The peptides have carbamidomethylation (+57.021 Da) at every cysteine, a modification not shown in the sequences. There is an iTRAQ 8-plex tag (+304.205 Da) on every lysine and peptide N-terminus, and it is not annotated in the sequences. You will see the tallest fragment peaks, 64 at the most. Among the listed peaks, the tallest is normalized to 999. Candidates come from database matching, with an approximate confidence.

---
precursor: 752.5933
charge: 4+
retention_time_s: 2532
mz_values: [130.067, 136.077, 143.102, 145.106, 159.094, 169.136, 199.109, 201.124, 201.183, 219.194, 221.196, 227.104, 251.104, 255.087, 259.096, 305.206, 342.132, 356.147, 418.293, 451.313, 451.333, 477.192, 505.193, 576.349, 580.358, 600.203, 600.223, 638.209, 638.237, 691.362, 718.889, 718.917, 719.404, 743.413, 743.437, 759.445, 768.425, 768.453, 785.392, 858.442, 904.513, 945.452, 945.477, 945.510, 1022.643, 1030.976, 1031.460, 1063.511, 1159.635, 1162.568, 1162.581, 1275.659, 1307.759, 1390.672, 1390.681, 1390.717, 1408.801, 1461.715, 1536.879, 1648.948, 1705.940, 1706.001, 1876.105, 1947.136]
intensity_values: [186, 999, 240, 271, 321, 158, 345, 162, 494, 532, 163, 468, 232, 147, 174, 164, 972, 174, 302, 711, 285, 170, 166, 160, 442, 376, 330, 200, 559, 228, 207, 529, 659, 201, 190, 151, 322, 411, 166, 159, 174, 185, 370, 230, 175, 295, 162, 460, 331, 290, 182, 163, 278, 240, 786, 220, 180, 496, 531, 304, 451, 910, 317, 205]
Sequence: RDDGEWVLDAPEEEDIPVPEDYD
Confidence in the match: 0.90
Other contenders: none
Molecular formula: C124[13C]7H191N30[15N]O50
Calculated monoisotopic mass: 3006.3561 Da
Precursor mass error: -4.0 ppm
Explained intensity: 28%
Cleavages seen: 9 of 22
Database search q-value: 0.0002
Source protein: Phospholipase A1 (Ahy_A09g043092, A0A445BHJ1)
Position in protein: 396-418
Species: Arachis hypogaea
Observed mass: 3006.344 Da
Peak labels:
mz,ion
136.077,Imm-Y
159.094,Imm-W
342.132,internal-PED
356.147,internal-PEE
505.193,internal-PEDY
576.349,b2
638.237,y5
691.362,b3
1030.976,b15^2+
1063.511,b6
1162.581,b7
1275.659,b8
1390.681,b9
1461.715,b10

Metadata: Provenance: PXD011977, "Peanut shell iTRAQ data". The analysed material came from Arachis hypogaea. Recorded for this sample: run type: fraction series; material: shell; extract: high-pH reversed-phase peptide fraction; itraq channels: mixed treatment conditions. Protein digestion was performed with trypsin. The instrument used was TripleTOF 5600.